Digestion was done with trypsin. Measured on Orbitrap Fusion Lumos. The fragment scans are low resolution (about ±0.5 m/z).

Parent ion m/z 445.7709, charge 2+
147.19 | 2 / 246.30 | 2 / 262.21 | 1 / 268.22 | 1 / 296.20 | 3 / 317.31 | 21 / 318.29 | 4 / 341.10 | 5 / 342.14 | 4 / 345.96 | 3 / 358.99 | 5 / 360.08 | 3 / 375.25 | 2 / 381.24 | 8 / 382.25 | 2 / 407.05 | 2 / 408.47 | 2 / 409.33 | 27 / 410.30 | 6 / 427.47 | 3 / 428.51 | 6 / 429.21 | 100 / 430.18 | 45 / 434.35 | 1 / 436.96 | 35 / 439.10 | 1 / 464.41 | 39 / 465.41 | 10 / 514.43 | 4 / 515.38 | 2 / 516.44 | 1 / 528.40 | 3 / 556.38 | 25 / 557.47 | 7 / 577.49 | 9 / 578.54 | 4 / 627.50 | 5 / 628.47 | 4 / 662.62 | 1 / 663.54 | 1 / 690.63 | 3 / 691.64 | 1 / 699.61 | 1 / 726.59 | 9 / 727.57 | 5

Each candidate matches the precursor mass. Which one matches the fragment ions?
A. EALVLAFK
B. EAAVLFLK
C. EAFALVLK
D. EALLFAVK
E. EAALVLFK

Candidate D: EALLFAVK. Looking at matched b and y ions, we get 5 for A, 5 for B, 5 for C, 9 for D and 5 for E.

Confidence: high, 99%
Peak assignments:
y1	147.19
y2	246.30
y3	317.31
y4	464.41
y5	577.49
y6	690.63
y6^2	345.96
y7^2	381.24
b4	427.47
b3-18	296.20
b4-18	409.33
b5-18	556.38
b6-18	627.50
b7-18	726.59
precursor-18^2	436.96
b4-18 isotope	410.30
y4 isotope	465.41
b5-18 isotope	557.47
y5 isotope	578.54
y6 isotope	691.64
b7-18 isotope	727.57